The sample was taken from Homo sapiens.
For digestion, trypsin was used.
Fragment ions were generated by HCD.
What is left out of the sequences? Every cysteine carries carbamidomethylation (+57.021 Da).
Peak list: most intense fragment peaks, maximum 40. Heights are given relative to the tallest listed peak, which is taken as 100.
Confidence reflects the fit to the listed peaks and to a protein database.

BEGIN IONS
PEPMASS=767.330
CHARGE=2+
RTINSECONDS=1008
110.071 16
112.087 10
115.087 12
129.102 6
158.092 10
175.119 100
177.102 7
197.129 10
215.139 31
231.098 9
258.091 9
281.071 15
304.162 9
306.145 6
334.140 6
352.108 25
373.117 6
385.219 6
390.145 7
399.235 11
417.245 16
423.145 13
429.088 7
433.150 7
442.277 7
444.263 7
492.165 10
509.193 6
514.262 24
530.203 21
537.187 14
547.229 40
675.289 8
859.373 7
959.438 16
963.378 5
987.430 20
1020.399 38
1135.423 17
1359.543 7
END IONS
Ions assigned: 175.12 y1 +R, 547.23 y4 +PCD, 675.29 y5 +Q, 963.38 y7 +CQ, 1020.40 y8 +G, 1135.42 y9 +N[Deamidated], 399.24 b3 +EIR, 514.26 b4 +N[Deamidated], 859.37 b7 +GCQ, 987.43 b8 +Q, 1359.54 b11 +PCD, 158.09 y1-NH3, 433.15 y3-NH3, 530.20 y4-NH3, 215.14 a2, 959.44 a8, 258.09 int(PC), 373.12 int(PCD), 385.22 int(IRN[Deamidated]), 112.09 imm(R-NH3)
Best match: EIRN[Deamidated]GCQQPCDR
Match probability: 99%
Modifications: deamidation on N4 | Molecular formula: C58H96N22O23S2 | Cleavages seen: 6 of 11 | Protein: C-Maf-inducing protein (CMIP, Q8IY22) | Protein positions: 354-365 | Species: Homo sapiens | Neutral mass: 1532.645 Da | Residues the ladder does not order: E1-R3, C6-Q7, P9-D11